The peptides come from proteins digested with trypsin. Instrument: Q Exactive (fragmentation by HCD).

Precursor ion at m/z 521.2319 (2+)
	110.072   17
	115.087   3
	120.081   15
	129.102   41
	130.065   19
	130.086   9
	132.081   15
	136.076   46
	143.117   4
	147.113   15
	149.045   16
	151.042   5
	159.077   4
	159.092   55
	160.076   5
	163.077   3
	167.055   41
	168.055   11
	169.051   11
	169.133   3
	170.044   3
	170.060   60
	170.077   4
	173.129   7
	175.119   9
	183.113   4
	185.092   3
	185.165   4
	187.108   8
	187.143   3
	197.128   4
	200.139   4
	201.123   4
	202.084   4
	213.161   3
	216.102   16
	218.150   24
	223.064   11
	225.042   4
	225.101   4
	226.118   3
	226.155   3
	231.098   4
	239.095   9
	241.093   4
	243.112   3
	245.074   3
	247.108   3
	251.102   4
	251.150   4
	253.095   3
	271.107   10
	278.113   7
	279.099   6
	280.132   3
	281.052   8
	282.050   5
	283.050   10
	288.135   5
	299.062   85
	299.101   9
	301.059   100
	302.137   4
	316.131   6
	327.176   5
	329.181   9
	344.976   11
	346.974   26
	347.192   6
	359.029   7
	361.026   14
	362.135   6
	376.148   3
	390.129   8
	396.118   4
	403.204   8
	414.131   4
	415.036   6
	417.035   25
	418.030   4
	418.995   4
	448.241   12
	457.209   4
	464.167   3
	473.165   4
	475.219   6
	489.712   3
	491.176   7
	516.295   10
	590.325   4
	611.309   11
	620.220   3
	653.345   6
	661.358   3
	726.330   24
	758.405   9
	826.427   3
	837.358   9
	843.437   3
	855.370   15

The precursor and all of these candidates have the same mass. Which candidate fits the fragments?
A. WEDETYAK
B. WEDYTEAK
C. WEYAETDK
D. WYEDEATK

B: WEDYTEAK.

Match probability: 0.99
Fragment assignments:
129.102	y1-H2O+
130.086	y1-NH3+
136.076	imm. Y
147.113	y1+
159.092	imm. W
200.139	y2-H2O+
201.123	y2-NH3+
218.150	y2+
288.135	a2+
302.137	int. TEA
316.131	b2+
329.181	y3-H2O+
347.192	y3+
448.241	y4+
611.309	y5+
726.330	y6+
837.358	y7-H2O+
855.370	y7+